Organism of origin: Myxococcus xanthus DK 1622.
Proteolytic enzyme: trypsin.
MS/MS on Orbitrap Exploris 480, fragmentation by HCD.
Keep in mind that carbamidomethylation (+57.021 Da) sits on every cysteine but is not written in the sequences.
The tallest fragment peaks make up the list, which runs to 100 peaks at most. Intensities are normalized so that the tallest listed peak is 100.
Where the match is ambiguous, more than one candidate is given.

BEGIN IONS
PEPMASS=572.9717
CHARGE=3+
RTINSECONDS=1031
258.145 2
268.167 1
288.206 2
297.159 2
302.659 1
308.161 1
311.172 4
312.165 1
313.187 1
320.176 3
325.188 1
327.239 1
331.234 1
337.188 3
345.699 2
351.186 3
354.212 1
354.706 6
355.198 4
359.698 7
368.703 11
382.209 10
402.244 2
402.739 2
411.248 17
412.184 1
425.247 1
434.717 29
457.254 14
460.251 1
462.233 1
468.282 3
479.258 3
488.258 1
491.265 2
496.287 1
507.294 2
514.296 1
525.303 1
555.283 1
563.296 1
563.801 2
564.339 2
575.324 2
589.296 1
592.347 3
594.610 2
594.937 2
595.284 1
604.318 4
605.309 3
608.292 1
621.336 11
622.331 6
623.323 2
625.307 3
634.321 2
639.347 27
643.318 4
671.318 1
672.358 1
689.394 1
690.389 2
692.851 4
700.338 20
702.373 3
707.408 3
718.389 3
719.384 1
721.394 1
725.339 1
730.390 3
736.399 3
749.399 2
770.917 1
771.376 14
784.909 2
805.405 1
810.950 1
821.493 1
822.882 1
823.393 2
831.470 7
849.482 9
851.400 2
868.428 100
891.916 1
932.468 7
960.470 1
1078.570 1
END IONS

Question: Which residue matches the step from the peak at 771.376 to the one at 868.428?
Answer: The gap equals 97.052 and corresponds to proline (P), which has a residue mass of 97.053.

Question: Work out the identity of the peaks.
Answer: [(457.254, "y5"), (643.318, "y7 +AD"), (700.338, "y8 +G"), (771.376, "y9 +A"), (868.428, "y10 +P"), (434.717, "y10^2+"), (491.265, "y11^2+ +L"), (1078.570, "y12 +P"), (730.390, "y16^2+"), (258.145, "b2 +EK"), (355.198, "b3 +P"), (525.303, "b5 +GI"), (639.347, "b6 +N"), (320.176, "b6^2+"), (736.399, "b7 +P"), (368.703, "b7^2+"), (849.482, "b8 +L"), (425.247, "b8^2+"), (625.307, "y7-18"), (851.400, "y10-17"), (337.188, "b3-18"), (507.294, "b5-18"), (621.336, "b6-18"), (311.172, "b6-18^2+"), (718.389, "b7-18"), (359.698, "b7-18^2+"), (831.470, "b8-18"), (821.493, "a8"), (268.167, "internal PGI"), (297.159, "internal PAGA"), (325.188, "internal INP"), (382.209, "internal PGIN"), (412.184, "internal PAGAD"), (479.258, "internal PGINP"), (592.347, "internal PGINPL")]

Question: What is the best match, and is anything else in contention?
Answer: EKPGINPLPAGADGRPAG, firm, 99%